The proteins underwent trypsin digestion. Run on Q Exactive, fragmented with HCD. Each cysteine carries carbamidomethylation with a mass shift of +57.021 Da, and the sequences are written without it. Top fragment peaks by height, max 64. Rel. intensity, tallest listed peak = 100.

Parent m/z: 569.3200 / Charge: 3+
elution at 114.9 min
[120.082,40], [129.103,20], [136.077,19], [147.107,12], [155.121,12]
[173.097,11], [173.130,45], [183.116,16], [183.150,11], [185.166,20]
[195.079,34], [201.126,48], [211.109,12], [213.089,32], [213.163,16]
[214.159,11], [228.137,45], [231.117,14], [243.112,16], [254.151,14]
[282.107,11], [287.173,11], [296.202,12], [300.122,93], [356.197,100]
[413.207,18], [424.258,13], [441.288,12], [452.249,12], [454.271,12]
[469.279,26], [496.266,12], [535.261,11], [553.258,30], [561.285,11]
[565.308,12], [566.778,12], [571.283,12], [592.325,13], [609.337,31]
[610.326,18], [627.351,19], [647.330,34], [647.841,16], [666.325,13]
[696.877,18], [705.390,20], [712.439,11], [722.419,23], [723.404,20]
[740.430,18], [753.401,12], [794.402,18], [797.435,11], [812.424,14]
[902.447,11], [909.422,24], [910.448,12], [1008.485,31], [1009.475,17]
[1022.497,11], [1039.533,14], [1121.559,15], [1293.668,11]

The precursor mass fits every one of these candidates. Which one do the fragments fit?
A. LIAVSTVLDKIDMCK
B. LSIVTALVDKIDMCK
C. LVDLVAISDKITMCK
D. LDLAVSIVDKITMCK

Answer: B
Matches (b and y ions) = 5 for A, 10 for B, 1 for C and 1 for D.

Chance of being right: 99%
Assignments: 129.103 (y(1)-H2O), 173.130 (a(2)), 183.116 (b(2)-H2O), 201.126 (b(2)), 296.202 (b(3)-H2O), 561.285 (y(9)²⁺), 647.330 (y(11)²⁺), 696.877 (y(12)²⁺), 753.401 (y(13)²⁺), 794.402 (y(6)), 909.422 (y(7)), 1008.485 (y(8)), 1121.559 (y(9)), 1293.668 (y(11))